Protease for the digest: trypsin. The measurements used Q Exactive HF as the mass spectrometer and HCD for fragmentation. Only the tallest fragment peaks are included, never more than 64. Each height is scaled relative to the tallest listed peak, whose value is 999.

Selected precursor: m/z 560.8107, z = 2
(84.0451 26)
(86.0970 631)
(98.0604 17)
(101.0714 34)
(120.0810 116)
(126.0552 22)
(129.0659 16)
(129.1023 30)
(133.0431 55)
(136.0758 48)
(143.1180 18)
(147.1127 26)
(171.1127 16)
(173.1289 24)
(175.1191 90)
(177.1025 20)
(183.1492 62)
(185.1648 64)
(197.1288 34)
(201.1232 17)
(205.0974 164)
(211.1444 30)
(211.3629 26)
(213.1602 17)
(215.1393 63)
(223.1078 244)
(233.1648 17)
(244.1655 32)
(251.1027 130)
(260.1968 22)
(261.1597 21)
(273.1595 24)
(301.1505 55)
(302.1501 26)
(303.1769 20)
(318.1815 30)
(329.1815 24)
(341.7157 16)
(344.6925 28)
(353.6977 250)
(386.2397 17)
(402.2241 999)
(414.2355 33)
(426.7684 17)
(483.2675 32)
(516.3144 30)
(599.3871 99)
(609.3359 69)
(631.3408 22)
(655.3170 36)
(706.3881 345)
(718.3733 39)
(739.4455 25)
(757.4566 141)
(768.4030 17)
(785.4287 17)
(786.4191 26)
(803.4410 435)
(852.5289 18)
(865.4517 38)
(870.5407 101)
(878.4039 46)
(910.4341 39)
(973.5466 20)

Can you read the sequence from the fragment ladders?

Precursor m/z 560.8107 at 2+ works out to 1119.607 Da neutral mass.

y fragments, read from the C-terminus, starting with one water and one proton (19.018):
y1 175.1191: +156.1013 = R
y? 609.3359: +434.2168 = a stretch that the mass alone does not identify
y? 706.3881: +97.0522 = P
y? 803.4410: +97.0529 = P
y? 973.5466: +170.1056 = possibly A + V, or G + L/I
Subtract the last y ion from the whole peptide (MH+): 147.07 = F

Start at 1.007 (a proton) and follow the b series from the N-terminus:
b2 205.0974: +204.0901 = possibly F + G
b3 318.1815: +113.0841 = L/I

b 205.0974 plus y 973.5466 differs from the neutral mass plus two protons by 57.02 = G

Reading, N- to C-terminus: FGLPP{434.2168}R (unresolved stretches are given as masses). I and L are not distinguished.

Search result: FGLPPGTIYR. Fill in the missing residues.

434.2168: GTIY, 434.217 by calculation
Calculated mass 1119.608 Da; observed 1119.607 Da.

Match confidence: very high
Assigned peaks: 175.12: y1, 609.34: y5, 706.39: y6, 353.70: y6 2+, 803.44: y7, 402.22: y7 2+, 973.55: y9, 205.10: b2, 318.18: b3, 344.69: y6-H2O 2+, 785.43: y7-H2O, 786.42: y7-NH3, 177.10: a2, 143.12: internal GL-CO, 171.11: internal GL, 183.15: internal LP-CO, 197.13: internal TI-H2O, 211.14: internal LP, 215.14: internal TI, 86.10: imm(L/I), 120.08: imm(F), 136.08: imm(Y)